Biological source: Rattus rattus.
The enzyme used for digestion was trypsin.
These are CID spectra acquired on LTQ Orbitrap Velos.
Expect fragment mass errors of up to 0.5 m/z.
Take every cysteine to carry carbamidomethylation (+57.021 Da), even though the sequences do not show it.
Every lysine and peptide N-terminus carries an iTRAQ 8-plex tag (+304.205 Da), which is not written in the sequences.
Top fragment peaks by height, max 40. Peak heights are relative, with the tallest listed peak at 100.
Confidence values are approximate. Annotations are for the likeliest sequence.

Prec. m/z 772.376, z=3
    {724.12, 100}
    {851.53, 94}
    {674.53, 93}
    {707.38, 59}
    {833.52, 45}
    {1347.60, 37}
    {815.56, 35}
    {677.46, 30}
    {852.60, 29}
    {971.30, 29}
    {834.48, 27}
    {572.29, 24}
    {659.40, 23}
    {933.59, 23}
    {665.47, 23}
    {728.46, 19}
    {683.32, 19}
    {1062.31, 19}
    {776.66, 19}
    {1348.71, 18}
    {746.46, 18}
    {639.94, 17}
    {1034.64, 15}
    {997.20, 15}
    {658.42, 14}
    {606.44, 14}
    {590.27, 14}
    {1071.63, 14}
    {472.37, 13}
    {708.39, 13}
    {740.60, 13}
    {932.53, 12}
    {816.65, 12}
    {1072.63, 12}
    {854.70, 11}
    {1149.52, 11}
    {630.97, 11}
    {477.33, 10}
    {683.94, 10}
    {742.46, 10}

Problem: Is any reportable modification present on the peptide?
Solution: No modifications to list.

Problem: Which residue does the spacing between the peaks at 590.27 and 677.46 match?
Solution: With a residue mass of 87.03, serine (S) matches the gap of 87.19.

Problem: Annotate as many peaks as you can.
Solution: [(590.27, "y(5)"), (677.46, "y(6) +S"), (851.53, "y(8) +SS"), (477.33, "b(2) +TA"), (606.44, "b(3) +E"), (707.38, "b(4) +T"), (933.59, "b(6) +PE"), (1034.64, "b(7) +T"), (639.94, "b(9)(2+) +DE"), (776.66, "b(12)(2+) +SVS"), (971.30, "b(16)(2+)"), (659.40, "y(6)-18"), (746.46, "y(7)-18"), (833.52, "y(8)-18"), (932.53, "y(9)-18"), (630.97, "b(9)-18(2+)"), (674.53, "b(10)-18(2+)"), (724.12, "b(11)-18(2+)"), (854.70, "b(14)-18(2+)"), (1062.31, "b(18)-18(2+)"), (708.39, "b(4)+i"), (852.60, "y(8)+i")]

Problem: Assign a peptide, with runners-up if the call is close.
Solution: TAETPETDESVSSSNTSLR [very high]

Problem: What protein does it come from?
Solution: non-specific serine/threonine protein kinase (Mast4, A0ABK0M1X8, Rattus norvegicus), residues 577 to 595.

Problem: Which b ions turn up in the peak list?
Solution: b2, b3, b4, b6, b7, b9, b12 and b16.